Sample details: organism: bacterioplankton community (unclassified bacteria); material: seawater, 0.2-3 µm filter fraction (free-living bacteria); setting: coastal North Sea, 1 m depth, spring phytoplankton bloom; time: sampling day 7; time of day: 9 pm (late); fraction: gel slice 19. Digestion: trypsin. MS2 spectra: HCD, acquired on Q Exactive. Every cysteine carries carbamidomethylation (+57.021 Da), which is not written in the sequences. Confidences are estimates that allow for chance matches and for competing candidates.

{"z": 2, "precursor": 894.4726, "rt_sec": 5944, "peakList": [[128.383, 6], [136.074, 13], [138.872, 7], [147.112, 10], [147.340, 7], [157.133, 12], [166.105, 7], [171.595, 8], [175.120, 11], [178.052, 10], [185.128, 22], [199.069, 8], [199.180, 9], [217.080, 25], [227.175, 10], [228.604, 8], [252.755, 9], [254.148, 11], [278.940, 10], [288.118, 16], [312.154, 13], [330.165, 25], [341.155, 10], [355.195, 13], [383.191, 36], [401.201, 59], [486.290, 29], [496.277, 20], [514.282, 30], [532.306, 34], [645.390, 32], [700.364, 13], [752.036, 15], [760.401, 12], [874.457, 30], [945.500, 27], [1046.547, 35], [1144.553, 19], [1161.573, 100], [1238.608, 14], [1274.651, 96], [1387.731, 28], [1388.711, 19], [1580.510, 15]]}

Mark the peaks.
147.11 [y1] | 532.31 [y5] | 645.39 [y6] | 874.46 [y8] | 945.50 [y9] | 1046.55 [y10] | 1161.57 [y11] | 1274.65 [y12] | 1387.73 [y13] | 185.13 [b2] | 401.20 [b4] | 514.28 [b5] | 1144.55 [y11-NH3] | 254.15 [b3-H2O] | 383.19 [b4-H2O] | 496.28 [b5-H2O] | 1238.61 [b12-H2O] | 157.13 [a2] | 486.29 [a5] | 199.07 [internal-SE-H2O] | 199.18 [internal-II-CO] | 217.08 [internal-SE] | 227.18 [internal-II] | 288.12 [internal-ASE] | 312.15 [internal-SEI-H2O] | 330.17 [internal-SEI]

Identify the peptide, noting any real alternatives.
LASEIIDTANDIGNTIK (firm)

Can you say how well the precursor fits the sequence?
A theoretical m/z of 894.4729 puts the error at -0.3 ppm.

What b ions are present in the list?
b2, b4 and b5.

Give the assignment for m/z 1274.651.
The signal at m/z 1274.651 corresponds to y12, namely the last 12 residues (IDTANDIGNTIK), charge 1+.

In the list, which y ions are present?
y1, y5, y6, y8, y9, y10, y11, y12 and y13.